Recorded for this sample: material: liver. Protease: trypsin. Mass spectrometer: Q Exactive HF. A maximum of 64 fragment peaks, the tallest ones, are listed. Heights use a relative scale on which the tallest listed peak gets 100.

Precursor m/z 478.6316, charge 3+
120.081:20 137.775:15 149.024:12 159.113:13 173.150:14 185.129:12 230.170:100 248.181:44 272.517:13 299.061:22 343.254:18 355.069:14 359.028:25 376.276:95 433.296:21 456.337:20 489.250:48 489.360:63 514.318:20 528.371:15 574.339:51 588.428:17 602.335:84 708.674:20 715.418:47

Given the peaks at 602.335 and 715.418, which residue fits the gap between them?
The gap comes to 113.083. The residue that fits is leucine or isoleucine (L/I), residue mass 113.084.

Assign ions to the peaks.
y1 +K[TMT6plex] at 376.28, y2 +L at 489.36, y3 +V at 588.43, b3 +[TMT6plex]-DSG at 489.25, b4 +I at 602.34, b5 +L at 715.42, a4 at 574.34, tag ion at 230.17

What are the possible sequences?
[TMT6plex]-DSGILMVLK[TMT6plex] (99%)

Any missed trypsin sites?
No missed cleavages.